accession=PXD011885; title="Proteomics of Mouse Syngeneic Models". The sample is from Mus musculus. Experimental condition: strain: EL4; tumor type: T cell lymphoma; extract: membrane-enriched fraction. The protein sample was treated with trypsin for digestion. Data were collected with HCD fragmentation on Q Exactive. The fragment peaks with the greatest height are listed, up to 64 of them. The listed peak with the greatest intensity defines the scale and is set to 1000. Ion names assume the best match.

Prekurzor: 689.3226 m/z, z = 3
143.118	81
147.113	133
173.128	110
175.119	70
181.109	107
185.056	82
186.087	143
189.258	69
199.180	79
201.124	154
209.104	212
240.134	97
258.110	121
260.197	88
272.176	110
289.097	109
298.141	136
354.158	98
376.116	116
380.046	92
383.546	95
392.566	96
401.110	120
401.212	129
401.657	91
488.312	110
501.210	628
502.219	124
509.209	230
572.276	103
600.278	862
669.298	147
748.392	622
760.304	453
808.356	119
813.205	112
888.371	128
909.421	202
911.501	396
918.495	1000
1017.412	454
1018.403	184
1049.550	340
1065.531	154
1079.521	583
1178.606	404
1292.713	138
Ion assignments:
- y1, 147.11
- a2, 181.11
- b2, 209.10
- QE internal, 258.11
- y2, 260.20
- C(cam)Q internal, 289.10
- b3-H2O, 354.16
- MED internal, 376.12
- y4, 488.31
- b4, 501.21
- b8^2, 509.21
- b5, 600.28
- y6, 748.39
- b6, 760.30
- b7, 888.37
- y8, 918.50
- b8, 1017.41
Rank 1: HAYEVC(cam)QEMGLMEDLLK
Conf.: near certain
Mods: carbamidomethylation on C6
Molecular formula: C88H140N22O29S3
Monoisotopic mass: 2064.9319 Da
Precursor mass error: +6.8 ppm
Intensity explained: 53%
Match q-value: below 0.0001
Taxon: Mus musculus
Order not fixed by the main ion series: H1-A2, Y3-E4, G10-L11, M12-E13, D14-L15